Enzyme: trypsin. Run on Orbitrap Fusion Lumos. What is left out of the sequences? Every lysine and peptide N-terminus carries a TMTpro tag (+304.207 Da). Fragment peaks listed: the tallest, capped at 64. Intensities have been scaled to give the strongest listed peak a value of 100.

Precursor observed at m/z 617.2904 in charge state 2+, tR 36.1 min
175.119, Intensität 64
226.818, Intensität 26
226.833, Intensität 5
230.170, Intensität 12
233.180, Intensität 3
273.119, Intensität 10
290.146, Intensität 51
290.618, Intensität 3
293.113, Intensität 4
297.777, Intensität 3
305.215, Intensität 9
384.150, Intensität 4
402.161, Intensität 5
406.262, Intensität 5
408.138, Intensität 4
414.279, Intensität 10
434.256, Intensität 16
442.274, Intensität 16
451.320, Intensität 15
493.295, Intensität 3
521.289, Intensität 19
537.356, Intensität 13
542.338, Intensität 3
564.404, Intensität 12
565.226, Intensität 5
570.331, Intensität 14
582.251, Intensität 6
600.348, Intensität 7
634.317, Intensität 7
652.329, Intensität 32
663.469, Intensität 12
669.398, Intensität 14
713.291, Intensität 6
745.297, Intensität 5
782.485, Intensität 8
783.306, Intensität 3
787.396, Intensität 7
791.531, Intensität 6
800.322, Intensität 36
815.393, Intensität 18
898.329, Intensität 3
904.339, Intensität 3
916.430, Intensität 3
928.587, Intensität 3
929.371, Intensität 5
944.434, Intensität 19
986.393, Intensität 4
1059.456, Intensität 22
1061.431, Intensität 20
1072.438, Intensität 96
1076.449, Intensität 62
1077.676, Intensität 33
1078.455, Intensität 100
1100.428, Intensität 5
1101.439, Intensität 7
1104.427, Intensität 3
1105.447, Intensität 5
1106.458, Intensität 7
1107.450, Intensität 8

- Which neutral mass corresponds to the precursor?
  Subtract 1.00728 from the m/z and multiply the result by 2: 1232.566 Da.

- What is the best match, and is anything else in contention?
  ESMYEDR
Conf.: 99%
Other candidates: none found

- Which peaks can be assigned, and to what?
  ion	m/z
y1	175.119
y2-NH3	273.119
y2	290.146
intact tag	305.215
y3-NH3	402.161
a1	406.262
int YED	408.138
b1	434.256
a2	493.295
b2	521.289
y4-NH3	565.226
y4	582.251
b3-H2O	634.317
b3	652.329
y5	713.291
a4	787.396
y6	800.322
b4	815.393
b5	944.434
b6	1059.456